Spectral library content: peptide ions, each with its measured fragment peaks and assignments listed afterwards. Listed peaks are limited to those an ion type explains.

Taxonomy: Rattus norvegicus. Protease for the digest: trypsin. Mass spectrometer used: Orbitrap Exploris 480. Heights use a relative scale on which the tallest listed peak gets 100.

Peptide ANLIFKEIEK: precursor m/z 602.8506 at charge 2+
120.0808/19.2 [F immonium], 129.1023/64.0 [y1-18],
147.1129/35.9 [y1], 186.0874/100.0 [b2],
199.1806/12.2 [internal-LI-28], 200.1393/10.6 [internal-NL-28],
215.1392/13.1 [internal-EI-28], 227.1754/6.8 [internal-LI],
228.1341/6.5 [internal-NL], 243.1337/9.9 [internal-EI],
258.1449/11.5 [y2-18], 271.1765/6.5 [a3],
276.1550/7.6 [y2], 276.1710/7.6 [internal-FK],
299.1714/42.9 [b3], 384.2602/2.3 [a4],
389.2383/10.0 [y3], 405.2131/6.4 [internal-FKE],
412.2535/4.2 [b4], 453.7684/4.1 [y7(2+)],
510.3092/8.4 [y8(2+)], 559.3231/2.7 [b5],
567.3327/5.4 [y9(2+)], 594.3376/2.7 [precursor-17(2+)],
646.3779/14.8 [y5], 793.4456/57.5 [y6],
816.4626/6.4 [b7], 906.5297/36.3 [y7],
929.5447/2.8 [b8], 1019.6142/11.5 [y8]
Conf.: very strong

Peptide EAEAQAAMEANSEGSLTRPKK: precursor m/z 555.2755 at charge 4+
129.1022/100.0 [y1-18], 147.1129/43.5 [y1],
173.0919/14.4 [a2], 183.0764/25.2 [b2-18],
201.0870/20.0 [b2], 272.1243/6.9 [internal-AEA],
312.1188/20.9 [b3-18], 332.1275/7.6 [internal-AME],
372.2604/10.1 [y3], 383.1558/12.5 [b4-18],
400.1837/8.2 [internal-AEAQ], 511.2151/10.8 [b5-18],
529.2250/7.3 [b5], 582.2518/24.8 [b6-18],
629.4108/15.7 [y5], 671.2977/14.7 [b7],
700.3682/12.0 [y13-17(2+)], 742.4955/8.0 [y6],
829.5262/10.9 [y7], 886.5474/35.2 [y8],
1015.5897/20.7 [y9], 1102.6256/31.7 [y10],
1216.6647/31.0 [y11], 1287.7046/34.3 [y12],
1416.7463/27.9 [y13], 1547.7858/20.5 [y14]
Conf.: very strong

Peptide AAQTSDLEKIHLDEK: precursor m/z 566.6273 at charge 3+
129.1022/100.0 [y1-18], 143.0815/54.4 [b2],
147.1128/81.5 [y1], 258.1448/58.7 [y2-18],
271.1402/8.4 [b3], 276.1553/52.8 [y2],
304.1138/8.8 [internal-TSD], 366.1769/5.8 [internal-HLD],
391.1821/19.2 [y3], 504.2671/18.8 [y4],
641.3245/36.3 [y5], 754.4094/19.3 [y6],
882.5046/21.8 [y7], 1011.5476/14.0 [y8],
1124.6334/15.5 [y9], 1239.6594/14.4 [y10],
1326.6909/26.8 [y11], 1427.7377/36.8 [y12],
1537.7896/13.1 [y13-18]
Conf.: very strong

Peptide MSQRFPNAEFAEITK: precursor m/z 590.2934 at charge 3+
120.0807/100.0 [F immonium], 129.1022/71.8 [y1-18],
147.1128/57.5 [y1], 173.0920/9.1 [internal-AE-28],
187.1440/6.1 [internal-IT-28], 191.0849/35.6 [a2],
191.1177/7.1 [internal-FA-28], 201.0870/20.1 [internal-AE],
212.1029/12.0 [internal-PN], 215.1392/14.0 [internal-IT],
216.0979/6.1 [internal-SQ], 219.0798/13.8 [b2],
219.1126/14.4 [internal-FA], 248.1605/74.4 [y2],
283.1401/6.2 [internal-PNA], 348.1553/30.1 [internal-AEF],
361.2446/32.3 [y3], 372.1998/8.4 [internal-SQR],
461.2411/5.4 [internal-FAEI], 477.1990/5.7 [internal-EFAE],
490.2870/18.9 [y4], 503.2400/21.2 [b4],
519.2672/10.8 [internal-SQRF], 561.3245/44.0 [y5],
622.3134/37.9 [a5], 650.3077/36.5 [b5],
708.3926/62.0 [y6], 810.9086/17.5 [y14-17(2+)],
837.4347/25.4 [y7], 861.4025/27.7 [b7],
904.4488/10.1 [a8], 908.4723/17.6 [y8],
932.4419/22.1 [b8], 1022.5177/8.5 [y9],
1033.4878/8.4 [a9], 1061.4858/15.8 [b9],
1119.5669/7.0 [y10], 1422.7384/8.1 [y12],
1550.7960/16.7 [y13], 1637.8276/66.1 [y14]
Conf.: very strong